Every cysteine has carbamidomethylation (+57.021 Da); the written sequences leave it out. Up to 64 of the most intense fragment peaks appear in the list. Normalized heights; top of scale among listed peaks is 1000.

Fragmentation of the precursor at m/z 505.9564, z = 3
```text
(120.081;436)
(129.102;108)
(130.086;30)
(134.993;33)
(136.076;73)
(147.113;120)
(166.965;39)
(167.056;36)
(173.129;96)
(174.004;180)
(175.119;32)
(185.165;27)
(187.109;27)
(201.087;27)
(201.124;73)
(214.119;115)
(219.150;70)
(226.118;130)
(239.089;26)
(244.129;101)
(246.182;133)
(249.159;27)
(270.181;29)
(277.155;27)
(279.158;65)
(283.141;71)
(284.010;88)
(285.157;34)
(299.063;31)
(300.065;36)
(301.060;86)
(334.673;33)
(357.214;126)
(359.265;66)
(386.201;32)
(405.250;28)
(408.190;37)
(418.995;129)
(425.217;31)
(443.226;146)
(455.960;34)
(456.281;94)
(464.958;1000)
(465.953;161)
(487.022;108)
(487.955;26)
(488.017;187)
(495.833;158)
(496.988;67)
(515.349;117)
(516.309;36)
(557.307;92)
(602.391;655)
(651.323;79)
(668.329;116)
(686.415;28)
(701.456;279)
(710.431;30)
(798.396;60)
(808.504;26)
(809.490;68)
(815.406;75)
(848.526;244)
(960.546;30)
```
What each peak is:
147.113 y(1)
246.182 y(2)
359.265 y(3)
602.391 y(6)
701.456 y(7)
848.526 y(8)
214.119 b(2)
285.157 b(3)
386.201 b(4)
443.226 b(5)
815.406 b(8)
129.102 y(1)-H2O
130.086 y(1)-NH3
425.217 b(5)-H2O
226.118 internal VSG-H2O
244.129 internal VSG
270.181 internal GVI
283.141 internal GPQ
357.214 internal SGVI
120.081 immonium F
ID: VNATGPQFVSGVIVK
P(correct): 0.99
Molecular formula: C69H114N18O20
Calculated mass: 1514.8457 Da
Mass error: +1.1 ppm
Bonds covered: 10 of 14
From protein: La-related protein 7 (LARP7, Q4G0J3)
Location: 444-458
Taxon: Homo sapiens
Precursor neutral mass: 1514.847 Da
Stretches of unproven order: V1-N2, P6-Q7, S10-V12

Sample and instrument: The sample analysed here came from Homo sapiens. Digest: trypsin. The peptide ions were fragmented by HCD.